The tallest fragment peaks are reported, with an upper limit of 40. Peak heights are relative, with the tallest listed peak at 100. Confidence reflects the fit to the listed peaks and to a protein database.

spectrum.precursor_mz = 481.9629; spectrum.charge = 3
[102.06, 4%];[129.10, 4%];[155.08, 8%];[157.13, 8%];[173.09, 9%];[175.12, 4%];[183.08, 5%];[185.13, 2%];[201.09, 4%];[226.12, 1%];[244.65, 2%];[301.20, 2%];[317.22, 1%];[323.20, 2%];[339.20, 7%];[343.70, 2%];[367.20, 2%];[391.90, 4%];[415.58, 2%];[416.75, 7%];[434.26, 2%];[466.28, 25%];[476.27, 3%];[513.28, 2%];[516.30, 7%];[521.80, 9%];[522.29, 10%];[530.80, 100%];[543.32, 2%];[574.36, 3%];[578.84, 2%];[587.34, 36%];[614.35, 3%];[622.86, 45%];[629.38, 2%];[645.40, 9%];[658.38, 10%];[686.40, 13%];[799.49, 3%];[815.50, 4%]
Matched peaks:
mz,ion
317.22,y3 +LGK
574.36,y5 +EK
645.40,y6 +A
323.20,y6^2
815.50,y8 +GL
516.30,b4
629.38,b5 +L
686.40,b6 +G
343.70,b6^2
799.49,b7 +L
129.10,y1-H2O
102.06,immonium E
Proposed peptide: VRPYLGLAEKLGK [highly likely]
Molecular formula: C67H114N18O17
Cleavages seen: 6 of 12
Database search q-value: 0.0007
Measured neutral mass: 1442.867 Da
Peptide ends: one end was not made by the enzyme

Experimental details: Derived from Desulfofundulus sp. TPOSR. Sample details: strain: TPOSR (DSM 110707); genome: GCF_011393055.1; material: cells; treatment: lactate (20 mM) as electron donor; time: mid-exponential phase. Proteins were subjected to digestion with trypsin. Acquired on Orbitrap Exploris 480 with HCD.